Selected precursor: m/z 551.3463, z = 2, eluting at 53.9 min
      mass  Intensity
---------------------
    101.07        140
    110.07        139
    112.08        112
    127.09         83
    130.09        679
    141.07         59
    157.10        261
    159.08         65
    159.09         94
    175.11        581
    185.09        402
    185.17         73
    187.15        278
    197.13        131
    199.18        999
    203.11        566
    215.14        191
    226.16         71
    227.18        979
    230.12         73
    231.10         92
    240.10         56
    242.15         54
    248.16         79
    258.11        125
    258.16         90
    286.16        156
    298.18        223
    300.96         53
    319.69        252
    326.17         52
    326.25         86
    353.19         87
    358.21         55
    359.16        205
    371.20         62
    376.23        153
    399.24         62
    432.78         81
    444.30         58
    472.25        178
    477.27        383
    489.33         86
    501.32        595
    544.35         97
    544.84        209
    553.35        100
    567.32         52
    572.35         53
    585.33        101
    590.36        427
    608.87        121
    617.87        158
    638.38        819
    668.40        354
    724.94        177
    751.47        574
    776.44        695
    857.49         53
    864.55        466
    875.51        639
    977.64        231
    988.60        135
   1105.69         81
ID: ILVWLTQTK
Match probability: 99%
Theoretical neutral mass: 1100.6594 Da | Intensity explained: 37% | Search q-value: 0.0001 | Order not fixed by the main ion series: T6-Q7, T8-K9
Peak labels: 101.07 [immonium Q], 130.09 [y1-NH3], 159.09 [immonium W], 199.18 [a2], 227.18 [b2], 248.16 [y2], 326.25 [b3], 358.21 [y3-H2O], 477.27 [y4], 572.35 [y5-H2O], 590.36 [y5], 776.44 [y6], 857.49 [y7-H2O], 875.51 [y7], 988.60 [y8]
Probably mixed in: TTLTEQLLLHGGVIR [z=3] - 203.11 [b2], 444.30 [y4], 501.32 [y5], 638.38 [y6], 751.47 [y7], 864.55 [y8], 977.64 [y9]

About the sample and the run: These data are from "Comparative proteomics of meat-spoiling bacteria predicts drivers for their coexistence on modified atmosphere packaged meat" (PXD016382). The sample: material: bacterial cells; medium: meat simulation medium; time: exponential growth phase. enzyme=trypsin. Run on Q Exactive HF-X, fragmented with HCD.